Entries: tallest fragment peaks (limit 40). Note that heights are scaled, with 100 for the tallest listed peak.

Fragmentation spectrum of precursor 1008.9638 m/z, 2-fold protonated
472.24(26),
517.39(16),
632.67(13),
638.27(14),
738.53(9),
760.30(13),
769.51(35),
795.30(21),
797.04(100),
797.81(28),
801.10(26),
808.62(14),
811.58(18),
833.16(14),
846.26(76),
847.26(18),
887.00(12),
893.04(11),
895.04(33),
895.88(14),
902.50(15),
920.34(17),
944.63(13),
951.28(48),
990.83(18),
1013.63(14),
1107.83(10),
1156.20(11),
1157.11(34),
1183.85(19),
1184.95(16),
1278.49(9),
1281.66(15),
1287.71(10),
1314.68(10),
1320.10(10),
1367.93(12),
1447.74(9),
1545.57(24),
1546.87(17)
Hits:
1. LDSRPS[Phospho]GLS[Phospho]LAGADWIAK | very likely, 90%
2. LDS[Phospho]RPSGLS[Phospho]LAGADWIAK | long shot, 5%
PTMs: phosphorylation on S6 and phosphorylation on S9; Calculated mass: 2015.9119 Da; Error: +0.6 ppm; Explained intensity: 40%; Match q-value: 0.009; Neutral mass: 2015.913 Da; Residues the ladder does not order: L1-D2, S3-R4, P5-S6, G7-S9, L10-A11, A13-D14, W15-K18
Fragment ions, taking the likeliest candidate: b(4) at 472.24 | y(4) at 517.39 | b(6)-H3PO4 at 638.27 | y(7) at 760.30 | b(8)-H3PO4 at 808.62 | y(16)-H3PO4²⁺ at 846.26 | b(17)-H3PO4²⁺ at 887.00 | y(16)²⁺ at 895.04 | y(9) at 944.63 | y(10)-H3PO4 at 1013.63 | y(12)-H3PO4 at 1183.85 | y(12)-H3PO4 13C at 1184.95 | y(12) at 1281.66 | b(13)-H3PO4 at 1287.71 | b(12) at 1314.68 | y(14)-H3PO4 at 1447.74 | y(14) at 1545.57

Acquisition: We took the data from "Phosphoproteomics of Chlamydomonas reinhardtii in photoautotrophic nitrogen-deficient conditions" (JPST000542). Sample conditions: organism: Chlamydomonas reinhardtii; material: cells; medium: photoautotrophic, nitrogen-deficient, air with 5% CO2. Enzymatic digestion was performed using trypsin. MS instrument: LTQ Orbitrap. Fragment tolerance: 0.5 m/z.